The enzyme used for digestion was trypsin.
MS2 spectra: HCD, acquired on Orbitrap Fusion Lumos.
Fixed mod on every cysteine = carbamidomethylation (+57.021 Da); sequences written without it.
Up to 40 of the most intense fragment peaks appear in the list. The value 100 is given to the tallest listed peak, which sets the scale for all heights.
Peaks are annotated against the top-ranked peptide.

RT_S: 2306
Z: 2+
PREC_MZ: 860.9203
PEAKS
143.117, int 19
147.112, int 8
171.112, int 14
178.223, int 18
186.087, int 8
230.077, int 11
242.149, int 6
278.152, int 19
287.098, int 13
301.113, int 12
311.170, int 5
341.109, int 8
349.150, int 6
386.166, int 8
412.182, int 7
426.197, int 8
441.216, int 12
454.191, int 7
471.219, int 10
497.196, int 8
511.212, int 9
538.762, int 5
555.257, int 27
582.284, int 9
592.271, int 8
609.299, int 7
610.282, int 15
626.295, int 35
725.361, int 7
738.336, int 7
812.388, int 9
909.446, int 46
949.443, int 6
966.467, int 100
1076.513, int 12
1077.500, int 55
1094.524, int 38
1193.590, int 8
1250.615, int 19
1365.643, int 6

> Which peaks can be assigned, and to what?
ion	m/z
y1	147.112
y2	278.152
y3	441.216
y4	555.257
y5	626.295
y6	725.361
y9	966.467
y10	1094.524
y11	1193.590
y12	1250.615
y13	1365.643
b2	171.112
b3	242.149
b5	471.219
b9	812.388
b10	909.446
y9-17	949.443
y10-18	1076.513
y10-17	1077.500
y10-18(2+)	538.762
b5-17	454.191
b6-17	511.212
b7-18	609.299
b7-17	610.282
b8-17	738.336
a2	143.117
internal AN	186.087
internal ND	230.077
internal NDG	287.098
internal AND	301.113
internal ANY	349.150
internal NDGV	386.166

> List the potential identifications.
GLANDGVQGPSVANYMK
How sure: very strong, 99%

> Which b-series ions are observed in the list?
b2, b3, b5, b9 and b10.